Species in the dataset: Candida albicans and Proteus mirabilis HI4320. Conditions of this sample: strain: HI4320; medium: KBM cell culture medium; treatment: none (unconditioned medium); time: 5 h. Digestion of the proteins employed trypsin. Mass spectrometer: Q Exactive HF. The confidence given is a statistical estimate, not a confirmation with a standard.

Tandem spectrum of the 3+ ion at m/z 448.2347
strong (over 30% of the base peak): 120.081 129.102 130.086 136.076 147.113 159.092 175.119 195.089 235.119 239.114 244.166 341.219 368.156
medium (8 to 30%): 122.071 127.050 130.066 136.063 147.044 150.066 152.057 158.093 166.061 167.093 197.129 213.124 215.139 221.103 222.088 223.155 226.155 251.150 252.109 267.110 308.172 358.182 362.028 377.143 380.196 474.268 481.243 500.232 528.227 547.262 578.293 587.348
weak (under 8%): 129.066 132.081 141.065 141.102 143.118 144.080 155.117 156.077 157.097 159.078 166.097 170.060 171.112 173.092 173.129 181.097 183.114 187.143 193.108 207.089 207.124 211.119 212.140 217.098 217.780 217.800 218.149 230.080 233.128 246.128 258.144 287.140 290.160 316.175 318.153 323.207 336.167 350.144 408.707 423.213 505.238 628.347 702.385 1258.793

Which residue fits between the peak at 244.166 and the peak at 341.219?
A difference of 97.053 is observed; it matches proline (P), residue mass 97.053.

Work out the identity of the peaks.
147.11 (y1), 244.17 (y2), 341.22 (y3), 171.11 (y3^2+), 628.35 (y5), 239.11 (b2), 368.16 (b3), 481.24 (b4), 578.29 (b5), 358.18 (b6^2+), 408.71 (b7^2+), 129.10 (y1-H2O), 130.09 (y1-NH3), 226.16 (y2-H2O), 323.21 (y3-H2O), 423.21 (y7-NH3^2+), 221.10 (b2-H2O), 350.14 (b3-H2O), 211.12 (a2), 336.17 (int. PHT), 380.20 (int. HEI), 159.09 (immonium W)

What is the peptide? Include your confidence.
* THEIPHTWPPK: very high, 99%

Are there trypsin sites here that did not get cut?
No.

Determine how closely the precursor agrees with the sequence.
With a calculated m/z of 448.2349, the error comes to -0.5 ppm.